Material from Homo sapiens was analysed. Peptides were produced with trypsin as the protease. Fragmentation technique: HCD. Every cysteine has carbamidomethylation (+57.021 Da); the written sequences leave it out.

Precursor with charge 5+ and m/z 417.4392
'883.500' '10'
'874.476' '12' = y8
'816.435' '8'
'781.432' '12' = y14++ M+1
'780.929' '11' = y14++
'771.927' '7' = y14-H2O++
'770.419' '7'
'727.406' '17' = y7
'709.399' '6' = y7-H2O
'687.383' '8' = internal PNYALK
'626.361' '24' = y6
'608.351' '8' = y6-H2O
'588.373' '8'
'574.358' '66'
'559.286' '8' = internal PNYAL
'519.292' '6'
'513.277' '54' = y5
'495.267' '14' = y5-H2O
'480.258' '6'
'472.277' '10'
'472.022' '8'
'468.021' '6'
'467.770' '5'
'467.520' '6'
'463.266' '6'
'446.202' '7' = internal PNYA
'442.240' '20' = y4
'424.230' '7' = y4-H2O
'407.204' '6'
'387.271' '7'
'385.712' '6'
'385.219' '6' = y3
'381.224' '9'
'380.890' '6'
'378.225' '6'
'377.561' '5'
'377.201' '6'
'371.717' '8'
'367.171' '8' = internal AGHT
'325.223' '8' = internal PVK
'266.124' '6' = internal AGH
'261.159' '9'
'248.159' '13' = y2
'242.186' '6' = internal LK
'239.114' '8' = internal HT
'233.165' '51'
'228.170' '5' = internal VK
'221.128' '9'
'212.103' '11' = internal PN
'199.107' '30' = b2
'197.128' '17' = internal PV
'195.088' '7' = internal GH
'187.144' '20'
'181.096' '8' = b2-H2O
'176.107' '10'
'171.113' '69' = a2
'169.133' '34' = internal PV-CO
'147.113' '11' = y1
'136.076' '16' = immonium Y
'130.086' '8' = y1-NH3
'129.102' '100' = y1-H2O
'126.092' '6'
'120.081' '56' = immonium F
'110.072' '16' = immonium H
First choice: PTPVKPNYALKFTLAGHTK
Chance of being right: 99%
Formula: C98H155N25O25
Error: -1.4 ppm